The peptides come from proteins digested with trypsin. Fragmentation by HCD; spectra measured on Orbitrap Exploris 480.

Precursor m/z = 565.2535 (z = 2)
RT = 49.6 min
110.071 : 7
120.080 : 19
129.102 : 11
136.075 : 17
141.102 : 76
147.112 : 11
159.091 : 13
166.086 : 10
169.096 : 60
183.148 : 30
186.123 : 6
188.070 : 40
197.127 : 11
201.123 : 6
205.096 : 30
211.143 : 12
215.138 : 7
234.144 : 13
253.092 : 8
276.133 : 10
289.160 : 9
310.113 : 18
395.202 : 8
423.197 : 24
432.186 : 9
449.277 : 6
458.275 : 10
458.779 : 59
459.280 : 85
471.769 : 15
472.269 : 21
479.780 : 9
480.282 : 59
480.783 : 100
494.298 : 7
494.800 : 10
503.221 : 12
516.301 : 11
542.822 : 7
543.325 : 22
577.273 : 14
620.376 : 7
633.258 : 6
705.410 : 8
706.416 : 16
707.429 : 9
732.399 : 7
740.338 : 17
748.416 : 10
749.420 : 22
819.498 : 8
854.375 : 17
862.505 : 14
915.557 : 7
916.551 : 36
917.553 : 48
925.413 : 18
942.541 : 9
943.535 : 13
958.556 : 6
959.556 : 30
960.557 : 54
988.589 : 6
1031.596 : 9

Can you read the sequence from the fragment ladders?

The 2+ precursor ion, m/z 565.2535, has neutral mass 1128.492 Da.

In the b series, reading runs from the N-terminus and begins at a proton (1.007):
b2 253.092: +252.085 = a gap that could be D + H
b3 310.113: +57.021 = G
b4 423.197: +113.084 = L/I
b6 577.273: +154.076 = a gap that could be G + P
b7 740.338: +163.065 = Y
b8 854.375: +114.037 = N
b9 925.413: +71.038 = A
End of the b ladder to MH+ - H2O: 186.08 = W

That gives [252.085]GL[154.076]YNAW; these steps do not settle the rest. Any L could be I.

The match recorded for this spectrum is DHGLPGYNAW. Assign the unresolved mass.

252.085 = DH (calculated 252.086)
154.076 = PG (calculated 154.074)
Its calculated mass is 1128.499 Da, and the precursor gives 1128.492.

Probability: 0.99
Matched peaks:
110.07	immonium H
136.08	immonium Y
159.09	immonium W
205.10	y1
253.09	b2
276.13	y2
310.11	b3
395.20	a4
423.20	b4
577.27	b6
740.34	b7
854.38	b8
925.41	b9